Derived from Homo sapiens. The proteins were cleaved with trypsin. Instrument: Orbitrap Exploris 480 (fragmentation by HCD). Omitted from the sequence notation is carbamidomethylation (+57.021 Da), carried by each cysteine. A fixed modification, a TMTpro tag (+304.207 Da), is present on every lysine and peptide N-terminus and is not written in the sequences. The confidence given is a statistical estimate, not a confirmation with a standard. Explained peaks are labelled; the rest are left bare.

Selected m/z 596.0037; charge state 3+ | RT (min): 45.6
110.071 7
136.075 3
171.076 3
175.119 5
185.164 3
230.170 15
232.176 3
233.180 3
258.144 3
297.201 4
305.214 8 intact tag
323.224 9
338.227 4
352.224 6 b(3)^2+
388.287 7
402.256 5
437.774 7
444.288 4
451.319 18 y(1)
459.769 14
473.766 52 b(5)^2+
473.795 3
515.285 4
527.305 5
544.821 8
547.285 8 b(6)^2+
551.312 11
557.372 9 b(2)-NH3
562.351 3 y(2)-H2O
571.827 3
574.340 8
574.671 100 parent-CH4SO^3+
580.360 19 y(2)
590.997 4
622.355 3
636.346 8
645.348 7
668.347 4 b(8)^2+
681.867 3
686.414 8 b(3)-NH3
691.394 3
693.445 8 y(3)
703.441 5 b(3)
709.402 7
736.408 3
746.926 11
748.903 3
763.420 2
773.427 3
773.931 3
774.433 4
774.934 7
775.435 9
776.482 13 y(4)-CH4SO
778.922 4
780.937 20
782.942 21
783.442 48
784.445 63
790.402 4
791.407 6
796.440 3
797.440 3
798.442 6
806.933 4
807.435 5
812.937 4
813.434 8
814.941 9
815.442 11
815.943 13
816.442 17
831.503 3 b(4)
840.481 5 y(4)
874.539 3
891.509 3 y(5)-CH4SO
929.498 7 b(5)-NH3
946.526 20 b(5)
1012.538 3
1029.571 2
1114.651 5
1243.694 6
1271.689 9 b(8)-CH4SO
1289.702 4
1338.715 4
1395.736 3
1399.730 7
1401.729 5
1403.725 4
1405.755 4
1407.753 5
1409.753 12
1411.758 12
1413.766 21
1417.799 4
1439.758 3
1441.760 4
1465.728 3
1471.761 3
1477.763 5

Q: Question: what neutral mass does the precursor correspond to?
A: From (m/z − 1.00728) × 3 we get 1784.989 Da.

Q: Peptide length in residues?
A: 9 residues.

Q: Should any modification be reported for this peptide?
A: Affirmative: oxidation on M6.

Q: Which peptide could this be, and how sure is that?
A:
  RIEQDM[+15.9949]LEK: 0.99

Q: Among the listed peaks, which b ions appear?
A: b3, b4, b5, b6 and b8.

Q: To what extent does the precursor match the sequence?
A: theoretical_mz=596.0057; error=-3.3 ppm.

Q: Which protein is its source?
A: Nexilin (NEXN, Q0ZGT2), residues 128 to 136.